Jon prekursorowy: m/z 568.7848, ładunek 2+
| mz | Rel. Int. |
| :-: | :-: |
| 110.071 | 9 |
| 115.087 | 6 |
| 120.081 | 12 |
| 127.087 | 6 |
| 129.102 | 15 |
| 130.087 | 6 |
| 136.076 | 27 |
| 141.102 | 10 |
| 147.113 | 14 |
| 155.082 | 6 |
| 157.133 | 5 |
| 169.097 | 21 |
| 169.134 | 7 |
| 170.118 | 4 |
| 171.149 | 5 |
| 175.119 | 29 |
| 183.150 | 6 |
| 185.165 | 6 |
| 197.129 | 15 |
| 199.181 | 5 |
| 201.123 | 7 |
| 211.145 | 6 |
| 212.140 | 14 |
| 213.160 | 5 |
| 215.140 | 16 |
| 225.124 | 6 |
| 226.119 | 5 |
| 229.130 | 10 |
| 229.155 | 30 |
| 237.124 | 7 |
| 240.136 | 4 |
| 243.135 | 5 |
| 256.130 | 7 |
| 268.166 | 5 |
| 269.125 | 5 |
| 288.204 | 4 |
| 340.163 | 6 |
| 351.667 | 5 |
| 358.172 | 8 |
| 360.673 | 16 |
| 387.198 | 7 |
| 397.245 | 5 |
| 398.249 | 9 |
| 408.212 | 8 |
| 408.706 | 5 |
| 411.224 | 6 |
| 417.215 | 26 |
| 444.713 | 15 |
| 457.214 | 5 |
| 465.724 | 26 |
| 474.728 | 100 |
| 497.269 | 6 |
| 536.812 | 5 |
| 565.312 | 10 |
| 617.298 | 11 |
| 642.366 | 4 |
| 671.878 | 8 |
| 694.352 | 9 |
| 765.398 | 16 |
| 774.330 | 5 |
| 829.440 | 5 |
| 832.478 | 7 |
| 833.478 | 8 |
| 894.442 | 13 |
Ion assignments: imm Y at 136.076, y_1 at 175.119, a_2 at 215.140, b_2-H2O at 225.124, b_2 at 243.135, y_2 at 288.204, y_4 at 565.312, y_5 at 694.352, y_6 at 765.398, y_7 at 894.442
What it could be:
1. ELEAEYNLR, 99%
Modified residues: none; Intensity explained: 19%; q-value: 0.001; Measured neutral mass: 1135.555 Da

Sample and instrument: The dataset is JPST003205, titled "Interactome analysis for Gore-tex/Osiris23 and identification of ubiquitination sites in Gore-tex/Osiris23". Organism: Drosophila melanogaster. Sample details: strain: Schneider 2 (S2) cells; material: cultured cells; medium: Sf-900II serum-free medium. Protease: trypsin.